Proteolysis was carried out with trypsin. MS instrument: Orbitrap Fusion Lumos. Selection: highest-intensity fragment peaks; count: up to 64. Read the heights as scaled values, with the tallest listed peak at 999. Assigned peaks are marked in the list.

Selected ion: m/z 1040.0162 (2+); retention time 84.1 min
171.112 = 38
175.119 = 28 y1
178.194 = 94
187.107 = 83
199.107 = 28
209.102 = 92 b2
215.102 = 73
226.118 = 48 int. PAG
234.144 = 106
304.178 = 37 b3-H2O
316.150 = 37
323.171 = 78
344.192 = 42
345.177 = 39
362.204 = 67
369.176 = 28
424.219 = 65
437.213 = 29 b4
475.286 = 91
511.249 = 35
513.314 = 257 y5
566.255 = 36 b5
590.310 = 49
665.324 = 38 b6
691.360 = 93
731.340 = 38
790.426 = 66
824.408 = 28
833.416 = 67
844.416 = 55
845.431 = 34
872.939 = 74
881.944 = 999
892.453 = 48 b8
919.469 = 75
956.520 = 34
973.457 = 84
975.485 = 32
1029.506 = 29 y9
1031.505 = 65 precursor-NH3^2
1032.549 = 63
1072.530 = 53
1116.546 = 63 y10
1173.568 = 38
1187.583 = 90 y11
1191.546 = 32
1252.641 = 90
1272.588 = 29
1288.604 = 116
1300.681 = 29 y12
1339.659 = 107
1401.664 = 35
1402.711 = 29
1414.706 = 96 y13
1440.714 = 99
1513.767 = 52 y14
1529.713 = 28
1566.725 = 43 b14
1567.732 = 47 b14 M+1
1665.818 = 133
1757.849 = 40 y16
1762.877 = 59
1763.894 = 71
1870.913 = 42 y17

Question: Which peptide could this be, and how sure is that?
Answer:
  HALDEVNLASC[Carbamidomethyl]QLDPAGLR: firm
Further peaks fit a co-eluting peptide: DVTPPQTSGYIEVTDLQSK (2+, m/z 1039.52): b2 (215.102); y2 (234.144); b3 (316.150); y3 (362.204); y4 (475.286); y5 (590.310); y6 (691.360); y7 (790.426); y8 (919.469); y9 (1032.549); y11 (1252.641); b12 (1288.604); y13 (1440.714); y16 (1762.877)